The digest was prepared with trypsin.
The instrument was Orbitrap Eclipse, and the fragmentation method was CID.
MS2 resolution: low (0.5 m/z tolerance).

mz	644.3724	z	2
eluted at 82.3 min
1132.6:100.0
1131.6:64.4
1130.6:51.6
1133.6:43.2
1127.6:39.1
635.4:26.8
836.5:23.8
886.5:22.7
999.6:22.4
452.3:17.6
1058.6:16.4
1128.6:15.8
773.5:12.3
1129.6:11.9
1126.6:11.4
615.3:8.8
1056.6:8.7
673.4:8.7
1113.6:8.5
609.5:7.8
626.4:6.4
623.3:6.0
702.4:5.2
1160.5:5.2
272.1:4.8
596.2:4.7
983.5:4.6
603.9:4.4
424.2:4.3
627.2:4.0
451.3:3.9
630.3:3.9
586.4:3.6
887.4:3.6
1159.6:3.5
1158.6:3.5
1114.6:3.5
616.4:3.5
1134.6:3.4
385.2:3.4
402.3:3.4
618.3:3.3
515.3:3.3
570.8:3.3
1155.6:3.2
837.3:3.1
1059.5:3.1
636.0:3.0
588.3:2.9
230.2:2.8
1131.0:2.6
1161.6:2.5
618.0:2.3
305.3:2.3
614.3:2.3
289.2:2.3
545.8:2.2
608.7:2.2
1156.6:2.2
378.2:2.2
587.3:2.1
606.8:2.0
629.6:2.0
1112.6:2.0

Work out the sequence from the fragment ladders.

Precursor neutral mass is 1286.730 Da (m/z 644.3724, charge state 2+).

Reading the y ions from the C-terminus, with water plus a proton (19.018) as the start:
y? 289.2: +270.2 = maybe N + R; order not shown
y? 402.3: +113.1 = L/I
y? 515.3: +113.0 = L/I
y? 586.4: +71.1 = A
y? 673.4: +87.0 = S
y? 836.5: +163.1 = Y
Step from the final y ion to the whole peptide (MH+): 451.2 = F with the terminal +304.21

b ladder from the N-terminus, baseline proton = 1.007:
b1 452.3: +451.3 = F with the terminal +304.21
b2 615.3: +163.0 = Y
b3 702.4: +87.1 = S
b4 773.5: +71.1 = A
b5 886.5: +113.0 = L/I
b6 999.6: +113.1 = L/I
b7 1056.6: +57.0 = G
b8 1113.6: +57.0 = G
Delta (MH+ - H2O - last b): 156.1 = R

We match the spectrum to [+304.2071]-FYSALLGGR, calculated mass 1286.731 Da. Telling L from I takes more than these masses.

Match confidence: secure
Peak annotations: y3 (289.2), y4 (402.3), y5 (515.3), y6 (586.4), y7 (673.4), y8 (836.5), b1 (452.3), b2 (615.3), b3 (702.4), b4 (773.5), b5 (886.5), b6 (999.6), b7 (1056.6), b8 (1113.6), y3-NH3 (272.1), y4-NH3 (385.2), a1 (424.2), parent-H2O++ (635.4), b2 iso1 (616.4), y8 iso1 (837.3), b5 iso1 (887.4), b8 iso1 (1114.6)